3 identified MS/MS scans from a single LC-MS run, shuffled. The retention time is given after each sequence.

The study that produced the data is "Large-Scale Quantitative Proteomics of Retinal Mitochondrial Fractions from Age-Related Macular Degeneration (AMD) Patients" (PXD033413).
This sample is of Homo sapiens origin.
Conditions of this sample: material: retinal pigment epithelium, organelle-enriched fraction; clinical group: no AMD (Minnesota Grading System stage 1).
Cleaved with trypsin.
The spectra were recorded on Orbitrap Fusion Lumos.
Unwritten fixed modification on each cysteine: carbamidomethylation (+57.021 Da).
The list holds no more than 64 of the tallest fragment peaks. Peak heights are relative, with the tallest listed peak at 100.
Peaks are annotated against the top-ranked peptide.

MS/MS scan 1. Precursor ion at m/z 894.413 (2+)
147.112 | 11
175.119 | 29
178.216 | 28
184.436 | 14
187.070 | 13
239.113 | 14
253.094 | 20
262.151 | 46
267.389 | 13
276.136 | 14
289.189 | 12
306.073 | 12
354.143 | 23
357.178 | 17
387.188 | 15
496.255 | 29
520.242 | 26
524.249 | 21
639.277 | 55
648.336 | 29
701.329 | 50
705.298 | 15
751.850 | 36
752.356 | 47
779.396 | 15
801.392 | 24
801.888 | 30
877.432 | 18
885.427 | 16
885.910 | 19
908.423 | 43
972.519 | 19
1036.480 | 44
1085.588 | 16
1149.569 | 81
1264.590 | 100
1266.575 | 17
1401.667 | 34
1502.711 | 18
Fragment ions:
175.119 → y1+
187.070 → b2+
239.113 → int. TH
253.094 → int. HD
262.151 → y2+
354.143 → int. THD
357.178 → int. DLQ
387.188 → b4+
496.255 → a5+
520.242 → y4+
524.249 → b5+
639.277 → b6+
648.336 → y5+
701.329 → y11++
751.850 → y12++
752.356 → b7+
801.392 → y13++
801.888 → y13++ isotope
885.427 → p-H2O++
885.910 → p-NH3++
908.423 → y7+
1036.480 → y8+
1149.569 → y9+
1264.590 → y10+
1401.667 → y11+
1502.711 → y12+
Peptide candidates:
1. ADVTHDLQEMKEESR [near certain]
Retention time: 41.5 min

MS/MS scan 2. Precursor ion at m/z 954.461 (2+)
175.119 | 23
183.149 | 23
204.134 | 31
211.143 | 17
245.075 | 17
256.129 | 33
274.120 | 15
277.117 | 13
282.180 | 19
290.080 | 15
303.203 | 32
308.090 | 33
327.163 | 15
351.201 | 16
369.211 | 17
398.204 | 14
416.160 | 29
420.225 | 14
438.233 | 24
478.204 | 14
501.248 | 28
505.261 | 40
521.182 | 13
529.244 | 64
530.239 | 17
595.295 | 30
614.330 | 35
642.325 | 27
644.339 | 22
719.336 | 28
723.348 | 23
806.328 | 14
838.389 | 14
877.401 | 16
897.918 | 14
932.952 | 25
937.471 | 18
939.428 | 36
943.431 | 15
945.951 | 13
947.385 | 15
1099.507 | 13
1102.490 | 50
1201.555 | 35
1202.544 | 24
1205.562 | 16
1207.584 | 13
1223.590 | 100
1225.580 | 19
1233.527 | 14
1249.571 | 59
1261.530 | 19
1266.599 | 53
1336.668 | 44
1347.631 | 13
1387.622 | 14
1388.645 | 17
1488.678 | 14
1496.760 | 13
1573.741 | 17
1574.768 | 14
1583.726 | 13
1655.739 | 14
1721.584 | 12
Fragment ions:
183.149 → a2+
204.134 → y2+
211.143 → b2+
256.129 → int. PAS
282.180 → b3+
303.203 → y3+
351.201 → b4-H2O+
369.211 → b4+
416.160 → int. PASC
501.248 → a5+
505.261 → y5+
529.244 → b5+
614.330 → a6+
642.325 → b6+
644.339 → y6-H2O+
897.918 → y17++
945.951 → p-NH3++
1099.507 → b11+
1249.571 → y12-NH3+
1266.599 → y12+
Peptide candidates:
1. LPASCLPASDSFR(cit)SDVGK [very likely]
Retention time: 69.3 min

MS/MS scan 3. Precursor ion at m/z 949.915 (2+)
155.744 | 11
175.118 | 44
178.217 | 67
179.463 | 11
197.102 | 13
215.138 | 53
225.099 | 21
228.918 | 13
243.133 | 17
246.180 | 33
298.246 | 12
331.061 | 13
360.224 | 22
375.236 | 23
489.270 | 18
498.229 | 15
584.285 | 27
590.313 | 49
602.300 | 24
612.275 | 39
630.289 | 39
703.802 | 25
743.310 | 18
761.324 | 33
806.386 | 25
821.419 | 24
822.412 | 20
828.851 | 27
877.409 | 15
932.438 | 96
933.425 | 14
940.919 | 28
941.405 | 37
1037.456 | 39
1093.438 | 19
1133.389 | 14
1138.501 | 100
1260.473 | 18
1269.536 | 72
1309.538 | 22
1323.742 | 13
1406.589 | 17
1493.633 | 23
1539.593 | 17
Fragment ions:
197.102 → int. SH-CO
215.138 → a2+
225.099 → int. SH
243.133 → b2+
246.180 → y2+
360.224 → y3+
489.270 → y4+
590.313 → y5+
612.275 → b5-H2O+
630.289 → b5+
703.802 → y12++
743.310 → b6-H2O+
761.324 → b6+
806.386 → y7+
828.851 → y14++
940.919 → p-H2O++
941.405 → p-NH3++
1037.456 → y9+
1093.438 → b9+
1138.501 → y10+
1269.536 → y11+
1406.589 → y12+
1493.633 → y13+
1539.593 → b13+
Peptide candidates:
1. EIYSHMTCATDTQ(deam)NVK [very likely]
2. EIYSHMTCATDTQN(deam)VK [long shot]
Localization is not certain.
Retention time: 33.5 min